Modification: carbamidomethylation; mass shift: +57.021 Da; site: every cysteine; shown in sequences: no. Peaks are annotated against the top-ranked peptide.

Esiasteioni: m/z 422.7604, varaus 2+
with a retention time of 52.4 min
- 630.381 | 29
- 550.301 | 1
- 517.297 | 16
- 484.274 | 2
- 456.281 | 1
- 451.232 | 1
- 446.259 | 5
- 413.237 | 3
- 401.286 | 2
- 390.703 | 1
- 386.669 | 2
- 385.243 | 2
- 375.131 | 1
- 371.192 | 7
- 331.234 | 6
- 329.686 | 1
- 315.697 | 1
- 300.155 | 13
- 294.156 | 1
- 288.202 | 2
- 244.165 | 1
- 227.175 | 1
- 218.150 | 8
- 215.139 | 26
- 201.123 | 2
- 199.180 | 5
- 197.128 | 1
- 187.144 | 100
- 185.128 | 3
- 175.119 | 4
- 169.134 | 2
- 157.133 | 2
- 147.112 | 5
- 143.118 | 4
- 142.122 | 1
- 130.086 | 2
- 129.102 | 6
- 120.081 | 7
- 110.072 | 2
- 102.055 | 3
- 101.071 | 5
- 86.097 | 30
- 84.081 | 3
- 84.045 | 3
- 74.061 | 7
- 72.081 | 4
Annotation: [(147.112, "y1+ +K"), (218.150, "y2+ +A"), (331.234, "y3+ +L"), (446.259, "y4+ +D"), (517.297, "y5+ +A"), (630.381, "y6+ +I"), (315.697, "y6++"), (215.139, "b2+ +TL"), (129.102, "y1-H2O+"), (130.086, "y1-NH3+"), (201.123, "y2-NH3+"), (197.128, "b2-H2O+"), (74.061, "a1+"), (187.144, "a2+"), (157.133, "IA-CO internal"), (185.128, "IA internal"), (199.180, "LI-CO internal"), (227.175, "LI internal"), (300.155, "IAD internal"), (371.192, "ADLA internal"), (413.237, "LIAD internal"), (84.081, "immonium K-NH3"), (86.097, "immonium L/I")]
Match: TLIADLAK
Chance of being right: 0.99
Chemical formula: C38H69N9O12
Monoisotopic mass: 843.5066 Da
Matched intensity: 83%
Backbone bonds with an ion: 6 of 7
Protein match: Innexin (inx, A0A7M7IWT8)
Position in protein: 343-350
Protein's organism: Nasonia vitripennis
Residues the ladder does not order: T1-L2

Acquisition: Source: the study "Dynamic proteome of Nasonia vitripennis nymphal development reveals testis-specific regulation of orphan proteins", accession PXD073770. The sample comes from Nasonia vitripennis. Proteomic profiling of heads, legs and testes of Nasonia vitripennis males across four successive pupal stages (white, red-eyed white, bicolor, black nymph), with a focus on testis differentiation. Each tissue and stage was sampled as three independent pools of 64 wasps. The digest was prepared with trypsin. The peptides were measured on Q Exactive HF.